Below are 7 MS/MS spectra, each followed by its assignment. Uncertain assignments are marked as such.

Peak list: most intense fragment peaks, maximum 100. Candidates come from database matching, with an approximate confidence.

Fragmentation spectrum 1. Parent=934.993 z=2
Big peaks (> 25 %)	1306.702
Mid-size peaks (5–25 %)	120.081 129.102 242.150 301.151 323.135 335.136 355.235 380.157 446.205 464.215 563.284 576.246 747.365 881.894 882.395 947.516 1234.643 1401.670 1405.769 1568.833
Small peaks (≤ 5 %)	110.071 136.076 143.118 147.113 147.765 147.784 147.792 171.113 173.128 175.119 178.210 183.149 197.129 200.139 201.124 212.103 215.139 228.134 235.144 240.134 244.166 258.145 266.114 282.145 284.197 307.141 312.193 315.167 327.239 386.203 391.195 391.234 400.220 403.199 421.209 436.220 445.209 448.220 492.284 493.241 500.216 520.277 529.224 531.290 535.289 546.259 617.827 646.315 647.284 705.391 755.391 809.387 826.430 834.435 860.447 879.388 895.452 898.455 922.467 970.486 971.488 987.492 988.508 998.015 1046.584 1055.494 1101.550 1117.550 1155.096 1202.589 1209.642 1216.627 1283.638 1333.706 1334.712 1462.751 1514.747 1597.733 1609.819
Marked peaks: y1 +R = 175.119 | y7 = 705.391 | y8 +E = 834.435 | y9 +I = 947.516 | y10 +V = 1046.584 | y11 +Y = 1209.642 | y12 +P = 1306.702 | y13 +V = 1405.769 | y14 +Y = 1568.833 | b2-18 = 282.145 | b3-18 = 445.209 | internal AGL = 242.150 | internal KYV = 391.234 | Imm-Y = 136.076
Sequence: (+42.01)-EKYVPYVIETSAGLTR as its M+1 isotope (prob. 0.99)
Observed mass: 1867.971 Da (M+1 peak)

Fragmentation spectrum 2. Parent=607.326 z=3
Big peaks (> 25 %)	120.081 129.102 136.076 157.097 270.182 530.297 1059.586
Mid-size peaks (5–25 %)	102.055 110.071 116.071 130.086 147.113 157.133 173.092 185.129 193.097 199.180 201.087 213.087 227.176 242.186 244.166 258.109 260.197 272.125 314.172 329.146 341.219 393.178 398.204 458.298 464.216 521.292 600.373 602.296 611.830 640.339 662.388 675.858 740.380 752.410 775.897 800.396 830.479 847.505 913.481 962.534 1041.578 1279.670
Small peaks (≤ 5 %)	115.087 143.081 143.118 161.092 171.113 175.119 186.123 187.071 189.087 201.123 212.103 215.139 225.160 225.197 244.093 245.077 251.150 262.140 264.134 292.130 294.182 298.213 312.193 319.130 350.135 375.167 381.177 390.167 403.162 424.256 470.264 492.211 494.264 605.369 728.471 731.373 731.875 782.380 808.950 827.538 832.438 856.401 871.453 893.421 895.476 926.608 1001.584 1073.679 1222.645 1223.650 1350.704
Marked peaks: y1 +K = 147.113 | y2 +L = 260.197 | y4 +PT = 458.298 | y5 +F = 605.369 | y6 +G = 662.388 | y8 +GK = 847.505 | y8^2 = 424.256 | y9 +D = 962.534 | y10 +P = 1059.586 | y10^2 = 530.297 | y11 +Y = 1222.645 | y11^2 = 611.830 | y12 +G = 1279.670 | y12^2 = 640.339 | y13 +A = 1350.704 | y13^2 = 675.858 | y14^2 +E = 740.380 | y15^2 +A = 775.897 | y16^2 +L = 832.438 | y1-18 = 129.102 | y1-17 = 130.086 | y2-18 = 242.186 | y5-18^2 = 294.182 | y8-17 = 830.479 | y10-18 = 1041.578 | y10-18^2 = 521.292 | y14-18^2 = 731.373 | internal LA-28 = 157.133 | internal AE-28 = 173.092 | internal LA = 185.129 | internal GK = 186.123 | internal AE = 201.087 | internal PD = 213.087 | internal TL = 215.139 | internal EAG = 258.109 | internal AEA = 272.125 | internal AGY = 292.130 | internal PTL = 312.193 | internal LAE = 314.172 | internal AEAG = 329.146 | internal PDGK = 398.204 | internal PDGKGF = 602.296 | Imm-E = 102.055 | Imm-F = 120.081 | Imm-Y = 136.076 | y14-18^2 13C = 731.875 | y11 13C = 1223.650
Sequence: (+42.01)-LLAEAGYPDGKGFPTLK as its M+1 isotope (prob. 0.99)
Observed mass: 1818.956 Da (M+1 peak)

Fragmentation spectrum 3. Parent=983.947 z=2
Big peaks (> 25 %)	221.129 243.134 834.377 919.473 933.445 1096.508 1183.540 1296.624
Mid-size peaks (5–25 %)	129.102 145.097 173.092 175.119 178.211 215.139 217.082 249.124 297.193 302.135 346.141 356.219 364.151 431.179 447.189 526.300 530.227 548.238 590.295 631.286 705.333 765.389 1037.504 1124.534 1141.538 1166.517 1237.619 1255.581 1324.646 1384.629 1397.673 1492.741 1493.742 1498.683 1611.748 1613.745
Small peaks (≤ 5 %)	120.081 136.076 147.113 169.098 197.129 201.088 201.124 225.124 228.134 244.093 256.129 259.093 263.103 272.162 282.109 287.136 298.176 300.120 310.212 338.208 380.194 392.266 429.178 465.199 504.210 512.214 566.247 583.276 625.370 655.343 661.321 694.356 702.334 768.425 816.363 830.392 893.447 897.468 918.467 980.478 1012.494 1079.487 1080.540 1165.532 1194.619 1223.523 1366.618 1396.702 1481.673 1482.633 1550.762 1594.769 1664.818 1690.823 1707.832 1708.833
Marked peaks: nothing assigned
Sequence: none found
Observed mass: 1965.879 Da

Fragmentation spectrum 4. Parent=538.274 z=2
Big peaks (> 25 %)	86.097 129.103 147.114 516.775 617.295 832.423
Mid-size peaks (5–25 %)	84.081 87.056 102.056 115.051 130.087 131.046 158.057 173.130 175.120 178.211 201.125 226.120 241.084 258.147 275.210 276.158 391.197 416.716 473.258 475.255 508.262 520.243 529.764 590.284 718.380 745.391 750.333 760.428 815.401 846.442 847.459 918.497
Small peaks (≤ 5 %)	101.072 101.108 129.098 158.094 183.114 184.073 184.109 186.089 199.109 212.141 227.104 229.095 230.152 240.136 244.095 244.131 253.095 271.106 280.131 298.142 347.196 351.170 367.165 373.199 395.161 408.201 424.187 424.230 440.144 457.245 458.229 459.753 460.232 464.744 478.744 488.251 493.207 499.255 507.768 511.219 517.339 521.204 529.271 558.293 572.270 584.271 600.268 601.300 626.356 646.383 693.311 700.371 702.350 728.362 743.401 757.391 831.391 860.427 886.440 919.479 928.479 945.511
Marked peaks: y1 +K = 147.114 | y2 +K = 275.210 | y4 +EI = 517.339 | y5 +E = 646.383 | y6 +N = 760.428 | y7 +S = 847.459 | y7^2 = 424.230 | y8 +A = 918.497 | y8^2 = 459.753 | y1-18 = 129.103 | y1-17 = 130.087 | y6-17 = 743.401 | precursor-17^2 = 529.271 | Imm-K-17 = 84.081 | Imm-L/I = 86.097 | Imm-N = 87.056 | Imm-K = 101.108 | Imm-E = 102.056 | precursor-17^2 13C = 529.764
Sequence: (+42.01)-NASNEEIKK as its M+1 isotope (prob. 0.85) / (+42.01)-N(+0.98)ASNEEIKK (prob. 0.05)
Observed mass: 1074.533 Da (M+1 peak)

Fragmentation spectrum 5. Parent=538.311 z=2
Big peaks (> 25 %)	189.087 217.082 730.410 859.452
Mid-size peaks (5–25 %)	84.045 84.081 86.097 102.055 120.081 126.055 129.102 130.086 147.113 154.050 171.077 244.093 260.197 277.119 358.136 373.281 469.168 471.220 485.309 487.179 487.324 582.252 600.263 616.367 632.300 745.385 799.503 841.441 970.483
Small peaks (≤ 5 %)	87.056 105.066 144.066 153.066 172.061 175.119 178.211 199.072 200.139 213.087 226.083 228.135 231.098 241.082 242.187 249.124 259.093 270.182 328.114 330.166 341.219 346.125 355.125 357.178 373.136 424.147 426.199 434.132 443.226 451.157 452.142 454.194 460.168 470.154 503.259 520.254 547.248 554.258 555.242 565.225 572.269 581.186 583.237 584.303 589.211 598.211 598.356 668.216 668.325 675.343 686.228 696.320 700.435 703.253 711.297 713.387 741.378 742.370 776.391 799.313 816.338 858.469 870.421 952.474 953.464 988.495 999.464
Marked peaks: y1 +K = 147.113 | y2 +L = 260.197 | y3 +I = 373.281 | b2 +TN(+0.98) = 217.082 | b3 +E = 346.125 | y1-18 = 129.102 | y1-17 = 130.086 | y2-18 = 242.187 | b2-18 = 199.072 | b3-18 = 328.114 | a2 = 189.087 | Imm-E-18 = 84.045 | Imm-K-17 = 84.081 | Imm-L/I = 86.097 | Imm-E = 102.055
Sequence: TN(+0.98)ELDKILK as its M+1 isotope (prob. 0.90)
Observed mass: 1074.607 Da (M+1 peak)

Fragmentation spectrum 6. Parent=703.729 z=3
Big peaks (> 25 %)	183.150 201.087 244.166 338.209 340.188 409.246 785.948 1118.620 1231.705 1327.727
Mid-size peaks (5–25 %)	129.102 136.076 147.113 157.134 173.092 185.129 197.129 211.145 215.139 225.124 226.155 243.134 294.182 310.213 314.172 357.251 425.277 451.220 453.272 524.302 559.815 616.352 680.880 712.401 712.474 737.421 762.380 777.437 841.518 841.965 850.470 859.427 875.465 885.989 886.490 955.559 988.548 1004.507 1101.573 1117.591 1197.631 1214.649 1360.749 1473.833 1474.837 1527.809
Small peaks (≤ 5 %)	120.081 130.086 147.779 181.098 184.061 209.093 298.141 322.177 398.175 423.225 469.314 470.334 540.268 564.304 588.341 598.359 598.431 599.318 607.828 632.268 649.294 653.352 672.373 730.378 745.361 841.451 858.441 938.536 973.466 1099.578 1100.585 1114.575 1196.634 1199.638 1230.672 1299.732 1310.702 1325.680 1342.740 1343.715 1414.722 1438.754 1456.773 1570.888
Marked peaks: y1 +K = 147.113 | y2 +P = 244.166 | y3 +L = 357.251 | y4 +I = 470.334 | y5 +K = 598.431 | y6 +N = 712.474 | y7 +E = 841.518 | y8 +N = 955.559 | y9 +Y = 1118.620 | y9^2 = 559.815 | y10 +I = 1231.705 | y10^2 = 616.352 | y11 +E = 1360.749 | y11^2 = 680.880 | y12 +L = 1473.833 | y12^2 = 737.421 | y13 +P = 1570.888 | y13^2 = 785.948 | y14^2 +E = 850.470 | y15^2 +A = 885.989 | b2 +(-18.01)-EI = 225.124 | b3 +I = 338.209 | b4 +A = 409.246 | y1-18 = 129.102 | y1-17 = 130.086 | y2-18 = 226.155 | y8-17 = 938.536 | y11-18 = 1342.740 | y11-17 = 1343.715 | y13-17^2 = 777.437 | a2 = 197.129 | a3 = 310.213 | internal IA-28 = 157.134 | internal AE-28 = 173.092 | internal PL-28 = 183.150 | internal IA = 185.129 | internal AE = 201.087 | internal PL = 211.145 | internal LE-28 = 215.139 | internal LE = 243.134 | internal AEP = 298.141 | internal IAE = 314.172 | internal EPL-18 = 322.177 | internal EPL = 340.188 | internal PLEI = 453.272 | internal NKIL = 469.314 | internal PLEIYN = 730.378 | Imm-Y = 136.076 | y15^2 13C = 886.490 | y12 13C = 1474.837
Sequence: (-18.01)-EIIAEPLEIYNENKILPK as its M+1 isotope (prob. 0.99)
Observed mass: 2108.165 Da (M+1 peak)

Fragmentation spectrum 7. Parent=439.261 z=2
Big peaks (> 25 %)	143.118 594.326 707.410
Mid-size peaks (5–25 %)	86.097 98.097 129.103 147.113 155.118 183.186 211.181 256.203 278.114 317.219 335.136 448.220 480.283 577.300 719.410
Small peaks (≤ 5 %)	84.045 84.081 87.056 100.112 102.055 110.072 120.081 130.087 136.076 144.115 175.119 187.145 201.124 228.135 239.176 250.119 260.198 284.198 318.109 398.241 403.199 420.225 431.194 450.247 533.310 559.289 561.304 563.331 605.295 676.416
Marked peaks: y1 +K = 147.113 | y4 +GIY = 480.283 | y5 +N = 594.326 | y6 +I = 707.410 | b2 +(+42.01)-KI = 284.198 | b3 +N = 398.241 | b4^2 +G = 228.135 | y1-18 = 129.103 | y1-17 = 130.087 | y5-17 = 577.300 | a1 = 143.118 | a2 = 256.203 | internal NGIY = 448.220 | Imm-K-17 = 84.081 | Imm-L/I = 86.097 | Imm-N = 87.056 | Imm-Y = 136.076
Sequence: (+42.01)-KINGIYK (prob. 0.98)
Observed mass: 876.507 Da

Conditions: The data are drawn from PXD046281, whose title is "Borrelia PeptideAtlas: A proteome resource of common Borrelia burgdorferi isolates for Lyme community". The sample was sourced from Borreliella burgdorferi.